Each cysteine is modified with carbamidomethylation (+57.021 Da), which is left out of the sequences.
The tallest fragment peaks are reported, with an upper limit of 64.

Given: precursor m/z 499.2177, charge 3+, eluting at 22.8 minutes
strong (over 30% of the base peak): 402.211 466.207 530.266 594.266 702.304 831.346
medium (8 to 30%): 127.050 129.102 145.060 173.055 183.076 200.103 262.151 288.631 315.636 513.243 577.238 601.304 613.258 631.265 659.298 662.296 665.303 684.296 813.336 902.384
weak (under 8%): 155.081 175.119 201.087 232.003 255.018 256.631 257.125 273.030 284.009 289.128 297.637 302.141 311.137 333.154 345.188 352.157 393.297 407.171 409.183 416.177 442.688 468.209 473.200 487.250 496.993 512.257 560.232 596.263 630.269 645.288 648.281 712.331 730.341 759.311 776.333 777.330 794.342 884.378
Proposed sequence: GDGDKSAAEAQGM[Oxidation]SR
Estimated confidence: 99%
Mods: oxidation on M13; Elemental formula: C56H94N20O26S; Monoisotopic mass: 1494.6369 Da; Observed mass: 1494.631 Da
Ions assigned:
mz,ion
145.060,a(2)
173.055,b(2)
175.119,y(1)
183.076,internal-AE-H2O
200.103,internal-AQ
201.087,internal-AE
257.125,internal-AQG
262.151,y(2)
288.631,y(5)-H2O++
297.637,y(5)++
333.154,y(6)++
345.188,y(3)-CH4SO
402.211,y(4)-CH4SO
407.171,b(9)-H2O++
409.183,y(3)
416.177,b(9)++
442.688,b(10)-H2O++
466.207,y(4)
473.200,b(5)
530.266,y(5)-CH4SO
560.232,b(6)
577.238,y(5)-NH3
594.266,y(5)
601.304,y(6)-CH4SO
613.258,b(7)-H2O
631.265,b(7)
648.281,y(6)-NH3
662.296,y(13)++
665.303,y(6)
684.296,b(8)-H2O
702.304,b(8)
776.333,y(7)-H2O
794.342,y(7)
813.336,b(9)-H2O
831.346,b(9)
884.378,b(10)-H2O
902.384,b(10)

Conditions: Source organism: Homo sapiens. Digestion was done with trypsin. Ion dissociation was performed by HCD.